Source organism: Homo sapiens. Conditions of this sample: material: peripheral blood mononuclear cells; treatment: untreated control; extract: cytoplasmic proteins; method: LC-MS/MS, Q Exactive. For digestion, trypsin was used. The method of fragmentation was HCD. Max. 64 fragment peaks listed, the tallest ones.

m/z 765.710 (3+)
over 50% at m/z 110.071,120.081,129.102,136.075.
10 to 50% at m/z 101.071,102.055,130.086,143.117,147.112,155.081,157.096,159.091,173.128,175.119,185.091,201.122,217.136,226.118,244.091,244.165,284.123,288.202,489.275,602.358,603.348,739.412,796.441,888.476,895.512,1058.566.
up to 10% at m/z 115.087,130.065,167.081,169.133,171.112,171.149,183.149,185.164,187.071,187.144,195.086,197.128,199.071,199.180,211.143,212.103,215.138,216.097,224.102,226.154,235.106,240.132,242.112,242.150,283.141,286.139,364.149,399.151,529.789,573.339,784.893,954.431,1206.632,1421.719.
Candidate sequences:
* SPGEDQLFSEFYVGHLGSGIR | 0.99
Matched intensity: 63%
Cleavages seen: 12 of 20
Taxon: Homo sapiens
Measured neutral mass: 2294.108 Da
Order taken from the database: S1-P2, E4-L7, S9-F11, G17-G19
Peaks accounted for:
m/z 101.071: Q immonium
m/z 102.055: E immonium
m/z 110.071: H immonium
m/z 120.081: F immonium
m/z 136.075: Y immonium
m/z 143.117: internal LG-CO
m/z 155.081: internal PG
m/z 157.096: a2
m/z 167.081: b2-H2O
m/z 171.112: internal LG
m/z 175.119: y1
m/z 185.091: b2
m/z 187.071: internal GE
m/z 195.086: internal GH
m/z 216.097: internal DQ-CO
m/z 224.102: b3-H2O
m/z 235.106: internal FS
m/z 242.112: b3
m/z 242.150: internal QL
m/z 244.091: internal DQ
m/z 284.123: internal PGE
m/z 288.202: y2
m/z 364.149: internal FSE
m/z 399.151: internal PGED
m/z 489.275: y5
m/z 529.789: y10++
m/z 602.358: y6
m/z 739.412: y7
m/z 784.893: y14++
m/z 796.441: y8
m/z 895.512: y9
m/z 1058.566: y10
m/z 1421.719: y13